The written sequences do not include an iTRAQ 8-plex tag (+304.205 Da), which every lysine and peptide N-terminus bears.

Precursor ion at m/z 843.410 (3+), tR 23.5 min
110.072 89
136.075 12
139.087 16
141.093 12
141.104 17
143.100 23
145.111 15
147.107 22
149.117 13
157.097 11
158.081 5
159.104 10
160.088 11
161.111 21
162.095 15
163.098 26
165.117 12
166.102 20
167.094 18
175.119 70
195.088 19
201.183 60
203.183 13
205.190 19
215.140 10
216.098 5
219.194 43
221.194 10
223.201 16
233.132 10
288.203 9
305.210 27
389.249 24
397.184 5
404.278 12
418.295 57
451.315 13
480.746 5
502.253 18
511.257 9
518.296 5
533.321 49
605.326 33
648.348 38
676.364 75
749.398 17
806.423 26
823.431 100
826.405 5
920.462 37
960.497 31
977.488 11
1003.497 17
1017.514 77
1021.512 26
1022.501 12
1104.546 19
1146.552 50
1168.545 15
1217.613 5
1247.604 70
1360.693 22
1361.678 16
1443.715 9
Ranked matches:
1. LDDTGNTM(ox)ITEGHFASETIR	near certain
Molecular formula: C99[13C]7H170N29[15N]O39S
Share of listed intensity explained: 64%
Bond coverage: 19 of 19
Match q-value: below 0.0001
Residues whose order the peaks leave open: none
Matched peaks:
* 823.431 = y7
* 110.072 = imm H
* 1017.514 = y9
* 676.364 = y6
* 175.119 = y1
* 1247.604 = y11
* 418.295 = b1
* 1146.552 = y10
* 533.321 = b2
* 648.348 = b3
* 920.462 = b6
* 605.326 = y5
* 960.497 = y8
* 1021.512 = b7
* 806.423 = b5
* 389.249 = y3
* 1360.693 = y12
* 195.088 = int GH
* 1104.546 = b8-CH4SO
* 167.094 = int GH-CO
* 1003.497 = b7-H2O
* 749.398 = b4
* 1168.545 = b8
* 215.140 = int IT
* 1443.715 = y13-CH4SO
* 288.203 = y2
* 480.746 = y8²⁺
* 518.296 = y4
* 216.098 = int NT

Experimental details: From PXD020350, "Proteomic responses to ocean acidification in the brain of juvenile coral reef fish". Organism: Acanthochromis polyacanthus. Sample details: material: whole brain; time: juvenile, 5 weeks old; extract: protein, tryptic peptides, SCX fractionated; mixed channels: control and elevated CO2 (short-term, long-term, inter-generational) for sensitive and tolerant parental phenotypes. Digested with trypsin. The measurements were made on Q Exactive HF.